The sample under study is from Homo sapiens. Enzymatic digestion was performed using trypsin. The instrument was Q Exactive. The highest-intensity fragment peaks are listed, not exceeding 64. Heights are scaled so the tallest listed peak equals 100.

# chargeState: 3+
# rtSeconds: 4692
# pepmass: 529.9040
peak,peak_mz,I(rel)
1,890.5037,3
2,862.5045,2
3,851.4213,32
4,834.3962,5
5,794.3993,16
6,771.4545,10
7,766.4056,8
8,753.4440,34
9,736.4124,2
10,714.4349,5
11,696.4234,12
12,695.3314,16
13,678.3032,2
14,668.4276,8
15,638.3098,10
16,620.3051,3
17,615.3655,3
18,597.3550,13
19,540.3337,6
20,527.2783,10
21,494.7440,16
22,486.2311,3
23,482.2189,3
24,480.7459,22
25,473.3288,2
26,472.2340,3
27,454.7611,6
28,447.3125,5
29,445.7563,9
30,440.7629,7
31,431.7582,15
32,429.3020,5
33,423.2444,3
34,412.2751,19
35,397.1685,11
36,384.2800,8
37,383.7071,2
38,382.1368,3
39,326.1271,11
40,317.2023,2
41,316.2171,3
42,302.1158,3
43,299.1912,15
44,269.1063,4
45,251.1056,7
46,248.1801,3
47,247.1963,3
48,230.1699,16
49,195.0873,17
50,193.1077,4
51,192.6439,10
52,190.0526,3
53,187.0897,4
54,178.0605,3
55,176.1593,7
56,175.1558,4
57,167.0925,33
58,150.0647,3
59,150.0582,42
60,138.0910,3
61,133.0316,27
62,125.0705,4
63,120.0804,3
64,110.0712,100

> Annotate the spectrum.
110.0712 is H immonium | 150.0582 is y1 | 167.0925 is int(GH-CO) | 195.0873 is int(GH) | 230.1699 is whole tag | 251.1056 is y2 | 269.1063 is int(HM) | 326.1271 is int(GHM) | 397.1685 is b1 | 412.2751 is b2-H3PO4 | 445.7563 is b7-H3PO4 2+ | 486.2311 is b7-NH3 2+ | 494.7440 is b7 2+ | 540.3337 is b3-H3PO4 | 597.3550 is b4-H3PO4 | 620.3051 is b3-H2O | 638.3098 is b3 | 678.3032 is b4-NH3 | 695.3314 is b4 | 696.4234 is b5-H3PO4 | 753.4440 is b6-H3PO4 | 766.4056 is a5 | 794.3993 is b5 | 834.3962 is b6-NH3 | 851.4213 is b6 | 890.5037 is b7-H3PO4

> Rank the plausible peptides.
1. (+229.16)-S(+79.97)IQGVGHMMSTM - 99%

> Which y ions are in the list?
y1 and y2.

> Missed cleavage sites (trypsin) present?
Zero.

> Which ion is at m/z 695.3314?
m/z 695.3314, ion b4, the first 4 residues (SIQG), charge 1+.

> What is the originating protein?
Inositol 1,4,5-trisphosphate-gated calcium channel ITPR3 (ITPR3, Q14573), residues 916 to 927.